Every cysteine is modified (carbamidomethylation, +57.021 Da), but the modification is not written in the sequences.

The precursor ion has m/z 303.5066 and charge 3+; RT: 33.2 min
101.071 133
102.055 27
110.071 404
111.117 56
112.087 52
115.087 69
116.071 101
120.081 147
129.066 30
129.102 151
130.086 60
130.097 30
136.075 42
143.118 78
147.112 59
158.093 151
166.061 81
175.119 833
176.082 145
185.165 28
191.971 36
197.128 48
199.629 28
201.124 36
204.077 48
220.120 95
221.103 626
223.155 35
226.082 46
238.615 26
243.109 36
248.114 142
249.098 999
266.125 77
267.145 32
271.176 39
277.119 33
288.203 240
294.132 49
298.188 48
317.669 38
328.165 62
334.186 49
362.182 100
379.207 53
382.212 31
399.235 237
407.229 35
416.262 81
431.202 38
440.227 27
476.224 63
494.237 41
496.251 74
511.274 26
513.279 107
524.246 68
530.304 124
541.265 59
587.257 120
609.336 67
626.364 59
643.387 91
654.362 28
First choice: QHINQLR (very high)
Formula: C38H65N15O11
Precursor mass error: -0.9 ppm
Bond coverage: 5 of 6
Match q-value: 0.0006
From protein: Uncharacterized protein (D9Q98_001862, A0A9D4TV81)
Position in protein: 197-203
Organism: Chlorella vulgaris
Observed mass: 907.498 Da
Stretches of unproven order: Q1-H2
Peak annotations:
* 175.119 = y(1)
* 288.203 = y(2)
* 416.262 = y(3)
* 530.304 = y(4)
* 643.387 = y(5)
* 266.125 = b(2)
* 379.207 = b(3)
* 158.093 = y(1)-NH3
* 271.176 = y(2)-NH3
* 399.235 = y(3)-NH3
* 513.279 = y(4)-NH3
* 626.364 = y(5)-NH3
* 382.212 = y(6)-NH3++
* 248.114 = b(2)-H2O
* 249.098 = b(2)-NH3
* 362.182 = b(3)-NH3
* 476.224 = b(4)-NH3
* 238.615 = b(4)-NH3++
* 101.071 = a(1)
* 243.109 = int(NQ)
* 110.071 = imm. H
* 112.087 = imm. R-NH3

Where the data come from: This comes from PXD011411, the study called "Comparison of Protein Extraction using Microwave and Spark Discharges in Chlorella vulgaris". The origin of the sample is Chlorella vulgaris. Sample conditions: material: whole cells; treatment: spark discharge; extract: pellet; time: directly processed. Protease: trypsin. Fragmentation was carried out by HCD, with Q Exactive as the instrument.